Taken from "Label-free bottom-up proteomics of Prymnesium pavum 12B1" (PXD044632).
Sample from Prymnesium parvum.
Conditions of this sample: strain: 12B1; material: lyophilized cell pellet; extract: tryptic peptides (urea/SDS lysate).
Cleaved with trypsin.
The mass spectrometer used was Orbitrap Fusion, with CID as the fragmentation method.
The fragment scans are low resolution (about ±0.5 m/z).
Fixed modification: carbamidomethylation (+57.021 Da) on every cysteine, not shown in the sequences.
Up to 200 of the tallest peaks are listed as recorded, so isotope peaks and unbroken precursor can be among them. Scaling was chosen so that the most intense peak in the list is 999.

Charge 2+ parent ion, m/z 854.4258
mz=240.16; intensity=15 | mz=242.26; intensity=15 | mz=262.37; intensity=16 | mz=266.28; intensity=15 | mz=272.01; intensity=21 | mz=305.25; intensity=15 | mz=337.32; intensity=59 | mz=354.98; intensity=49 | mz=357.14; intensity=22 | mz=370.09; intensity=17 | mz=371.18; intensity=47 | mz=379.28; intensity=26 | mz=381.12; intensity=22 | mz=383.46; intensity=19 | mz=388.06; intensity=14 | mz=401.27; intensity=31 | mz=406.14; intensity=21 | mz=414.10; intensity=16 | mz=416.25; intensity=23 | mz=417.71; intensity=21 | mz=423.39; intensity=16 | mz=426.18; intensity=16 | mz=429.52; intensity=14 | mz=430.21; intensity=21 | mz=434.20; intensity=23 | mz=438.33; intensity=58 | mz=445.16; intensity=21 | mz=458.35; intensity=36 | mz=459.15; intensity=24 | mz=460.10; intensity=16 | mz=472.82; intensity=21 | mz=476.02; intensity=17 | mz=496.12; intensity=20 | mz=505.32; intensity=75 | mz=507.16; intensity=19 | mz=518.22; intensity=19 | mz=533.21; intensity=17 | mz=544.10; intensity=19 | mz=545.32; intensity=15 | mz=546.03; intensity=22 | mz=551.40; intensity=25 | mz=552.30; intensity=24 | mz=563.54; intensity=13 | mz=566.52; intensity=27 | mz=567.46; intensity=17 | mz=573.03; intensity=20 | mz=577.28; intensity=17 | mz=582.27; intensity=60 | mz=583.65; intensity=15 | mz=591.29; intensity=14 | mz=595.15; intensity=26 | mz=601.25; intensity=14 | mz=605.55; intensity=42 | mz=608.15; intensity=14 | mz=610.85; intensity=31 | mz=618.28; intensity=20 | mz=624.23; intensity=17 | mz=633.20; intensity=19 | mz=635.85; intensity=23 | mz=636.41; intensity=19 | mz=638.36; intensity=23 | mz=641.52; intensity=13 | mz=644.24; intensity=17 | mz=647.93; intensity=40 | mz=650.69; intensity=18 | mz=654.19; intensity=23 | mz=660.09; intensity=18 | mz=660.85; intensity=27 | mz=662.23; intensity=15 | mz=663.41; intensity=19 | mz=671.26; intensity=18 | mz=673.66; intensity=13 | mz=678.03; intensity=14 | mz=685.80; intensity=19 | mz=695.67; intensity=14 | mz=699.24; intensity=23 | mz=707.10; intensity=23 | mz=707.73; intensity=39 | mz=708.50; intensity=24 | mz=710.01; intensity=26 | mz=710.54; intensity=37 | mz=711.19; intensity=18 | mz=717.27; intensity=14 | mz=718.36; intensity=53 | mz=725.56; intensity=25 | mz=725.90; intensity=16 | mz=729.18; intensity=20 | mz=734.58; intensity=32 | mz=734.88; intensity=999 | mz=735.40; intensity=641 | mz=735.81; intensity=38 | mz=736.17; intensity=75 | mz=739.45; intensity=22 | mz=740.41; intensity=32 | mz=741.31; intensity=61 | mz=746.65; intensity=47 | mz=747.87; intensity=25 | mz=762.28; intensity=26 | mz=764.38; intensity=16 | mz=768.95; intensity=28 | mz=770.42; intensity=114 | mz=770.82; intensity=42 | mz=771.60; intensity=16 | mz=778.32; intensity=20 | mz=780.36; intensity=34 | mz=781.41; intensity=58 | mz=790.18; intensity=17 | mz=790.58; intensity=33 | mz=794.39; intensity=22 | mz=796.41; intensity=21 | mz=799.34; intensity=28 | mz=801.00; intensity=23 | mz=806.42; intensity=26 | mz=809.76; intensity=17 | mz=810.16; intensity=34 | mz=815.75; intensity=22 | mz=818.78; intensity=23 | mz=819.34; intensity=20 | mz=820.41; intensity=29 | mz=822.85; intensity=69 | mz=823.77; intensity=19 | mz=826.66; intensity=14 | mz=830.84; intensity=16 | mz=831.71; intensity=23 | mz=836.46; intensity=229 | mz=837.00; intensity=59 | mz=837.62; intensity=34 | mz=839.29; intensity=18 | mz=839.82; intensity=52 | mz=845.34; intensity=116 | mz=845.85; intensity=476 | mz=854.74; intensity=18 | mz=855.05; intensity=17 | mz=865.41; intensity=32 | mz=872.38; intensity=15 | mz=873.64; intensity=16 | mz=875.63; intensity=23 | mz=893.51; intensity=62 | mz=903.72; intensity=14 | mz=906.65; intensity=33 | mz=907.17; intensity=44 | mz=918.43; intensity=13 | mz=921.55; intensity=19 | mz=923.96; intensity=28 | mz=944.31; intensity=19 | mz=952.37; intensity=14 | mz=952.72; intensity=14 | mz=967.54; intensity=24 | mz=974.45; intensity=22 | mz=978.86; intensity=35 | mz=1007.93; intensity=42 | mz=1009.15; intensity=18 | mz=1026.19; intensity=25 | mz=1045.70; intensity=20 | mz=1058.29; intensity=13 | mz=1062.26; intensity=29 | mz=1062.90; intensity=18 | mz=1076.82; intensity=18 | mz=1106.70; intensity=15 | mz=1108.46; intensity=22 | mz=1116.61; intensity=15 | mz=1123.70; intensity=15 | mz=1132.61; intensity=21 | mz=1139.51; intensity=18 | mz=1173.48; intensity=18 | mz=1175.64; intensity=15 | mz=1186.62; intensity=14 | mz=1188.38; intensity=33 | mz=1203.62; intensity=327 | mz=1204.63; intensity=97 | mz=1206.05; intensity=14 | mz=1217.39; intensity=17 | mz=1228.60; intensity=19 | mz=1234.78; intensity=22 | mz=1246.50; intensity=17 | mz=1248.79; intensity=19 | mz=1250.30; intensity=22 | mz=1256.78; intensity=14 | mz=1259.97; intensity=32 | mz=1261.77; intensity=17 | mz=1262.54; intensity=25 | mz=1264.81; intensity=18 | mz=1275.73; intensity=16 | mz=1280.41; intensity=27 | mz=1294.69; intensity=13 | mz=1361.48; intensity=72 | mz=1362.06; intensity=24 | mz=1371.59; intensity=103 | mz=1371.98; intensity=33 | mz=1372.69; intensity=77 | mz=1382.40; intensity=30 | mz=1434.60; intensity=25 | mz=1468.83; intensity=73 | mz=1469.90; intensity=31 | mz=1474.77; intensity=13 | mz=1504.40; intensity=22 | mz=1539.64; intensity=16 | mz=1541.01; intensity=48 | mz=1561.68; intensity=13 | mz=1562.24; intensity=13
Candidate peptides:
* APAPPAPAEAASQSDISK	0.90
Mods: none
Molecular formula: C73H118N20O27
Theoretical neutral mass: 1706.8475 Da
Error: -6.1 ppm
Matched intensity: 30%
Bonds covered: 5 of 17
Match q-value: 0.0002
Taxon: Prymnesium parvum
Residues the ladder does not order: A1-P2, P7-K18
Labelled peaks:
m/z 734.88: y15^2+
m/z 845.85: parent-H2O^2+
m/z 1203.62: y12
m/z 770.42: y16^2+
m/z 1371.59: y14
m/z 1204.63: y12 isotope
m/z 505.32: b6
m/z 1468.83: y15
m/z 337.32: b4
m/z 1469.90: y15 isotope
m/z 416.25: b5-H2O
m/z 434.20: b5